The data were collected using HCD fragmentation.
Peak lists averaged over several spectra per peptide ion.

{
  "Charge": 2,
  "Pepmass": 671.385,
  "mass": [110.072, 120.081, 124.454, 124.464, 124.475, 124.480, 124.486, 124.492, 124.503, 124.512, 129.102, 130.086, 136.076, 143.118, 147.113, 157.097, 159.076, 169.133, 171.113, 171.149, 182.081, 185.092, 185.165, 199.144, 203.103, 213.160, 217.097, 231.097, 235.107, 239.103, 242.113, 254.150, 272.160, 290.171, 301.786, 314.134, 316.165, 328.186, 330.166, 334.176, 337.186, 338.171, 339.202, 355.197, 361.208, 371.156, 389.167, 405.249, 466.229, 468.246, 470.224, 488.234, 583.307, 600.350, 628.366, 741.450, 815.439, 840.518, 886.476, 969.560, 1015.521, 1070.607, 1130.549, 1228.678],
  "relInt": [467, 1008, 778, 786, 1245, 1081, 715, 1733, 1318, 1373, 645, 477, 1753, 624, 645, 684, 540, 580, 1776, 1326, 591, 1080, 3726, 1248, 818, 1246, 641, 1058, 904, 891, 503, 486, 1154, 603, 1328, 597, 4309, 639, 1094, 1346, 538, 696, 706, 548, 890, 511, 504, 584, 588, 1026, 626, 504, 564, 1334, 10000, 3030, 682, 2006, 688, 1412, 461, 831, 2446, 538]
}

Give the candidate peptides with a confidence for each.
IGTTEVIPGLAE(me)K
Confidence: high, 98%
Other contenders: n/a

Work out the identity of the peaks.
* 129.102 = y1-H2O
* 130.086 = y1-NH3
* 143.118 = a2
* 147.113 = y1
* 171.113 = b2
* 254.150 = b3-H2O
* 272.160 = b3
* 290.171 = y2
* 328.186 = internal-LAE(me)
* 330.166 = internal-TEV
* 339.202 = internal-PGLA
* 355.197 = b4-H2O
* 361.208 = y3
* 389.167 = internal-GTTE
* 583.307 = b6-H2O
* 628.366 = y6
* 741.450 = y7
* 840.518 = y8
* 969.560 = y9
* 1070.607 = y10
* 1228.678 = y12

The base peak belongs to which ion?
That peak, m/z 628.366, is y6: the last 6 residues (PGLAEK), charge 1+.

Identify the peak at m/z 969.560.
m/z 969.560 is due to y9, that is, the last 9 residues (EVIPGLAEK), charge 1+.

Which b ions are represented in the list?
b2 and b3.

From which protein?
Dipeptide-binding protein (dppA, P23847), residues 69 to 81.